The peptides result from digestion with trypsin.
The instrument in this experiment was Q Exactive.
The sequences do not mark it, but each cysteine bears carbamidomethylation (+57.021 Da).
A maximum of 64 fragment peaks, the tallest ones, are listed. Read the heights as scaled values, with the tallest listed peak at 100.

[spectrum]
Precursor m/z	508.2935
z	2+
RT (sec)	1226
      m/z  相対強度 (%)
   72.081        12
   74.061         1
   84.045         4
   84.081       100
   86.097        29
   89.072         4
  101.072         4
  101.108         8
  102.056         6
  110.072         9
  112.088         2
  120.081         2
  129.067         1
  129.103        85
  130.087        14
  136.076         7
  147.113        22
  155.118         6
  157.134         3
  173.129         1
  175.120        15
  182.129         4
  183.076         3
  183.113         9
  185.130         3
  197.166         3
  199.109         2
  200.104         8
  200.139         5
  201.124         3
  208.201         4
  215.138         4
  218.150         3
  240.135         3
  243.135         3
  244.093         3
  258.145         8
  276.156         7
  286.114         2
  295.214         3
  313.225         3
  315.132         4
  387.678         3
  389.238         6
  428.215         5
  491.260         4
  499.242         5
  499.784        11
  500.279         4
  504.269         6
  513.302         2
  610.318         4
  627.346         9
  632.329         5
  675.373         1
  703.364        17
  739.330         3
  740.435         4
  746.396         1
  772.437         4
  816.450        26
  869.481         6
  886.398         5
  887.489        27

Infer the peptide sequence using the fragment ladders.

The precursor m/z of 508.2935 at charge 2+ translates to a neutral mass of 1014.572 Da.

y ions in order from the C-terminus, measured from water plus a proton (19.018):
y1 147.113: +128.095 = K
y2 276.156: +129.043 = E
y3 389.238: +113.082 = L/I
y4 504.269: +115.031 = D
y5 632.329: +128.060 = Q
y6 703.364: +71.035 = A
y7 816.450: +113.086 = L/I
y8 887.489: +71.039 = A
Final y -> MH+: 128.09 = K

b series (read from the N-terminus; start 1.007, a proton):
b2 200.139: +199.132 = maybe A + K; order not shown
b3 313.225: +113.086 = L/I
b 627.346: +314.121 = maybe Q + W; order not shown
b 740.435: +113.089 = L/I
b 869.481: +129.046 = E
MH+ - H2O - last b ion: 128.09 = K

Match: KALAQDIEK, calculated mass 1014.571 Da. The mass differences alone cannot distinguish L from I.

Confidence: 99%
Identified fragments: Imm-E-H2O = 84.045 | Imm-K-NH3 = 84.081 | Imm-L/I = 86.097 | Imm-Q = 101.072 | a1 = 101.108 | Imm-E = 102.056 | y1-H2O = 129.103 | y1-NH3 = 130.087 | y1 = 147.113 | int. AL-CO = 157.134 | b2-H2O = 182.129 | b2-NH3 = 183.113 | int. AL = 185.130 | int. AQ = 200.104 | b2 = 200.139 | int. IE-CO = 215.138 | int. IE = 243.135 | int. QD = 244.093 | y2-H2O = 258.145 | y2 = 276.156 | b3-H2O = 295.214 | b3 = 313.225 | int. AQD = 315.132 | y3 = 389.238 | int. LAQD = 428.215 | precursor-NH3++ = 499.784 | y4 = 504.269 | b6-NH3 = 610.318 | b6 = 627.346 | y5 = 632.329 | y6 = 703.364 | b7 = 740.435 | y7 = 816.450 | b8 = 869.481 | y8 = 887.489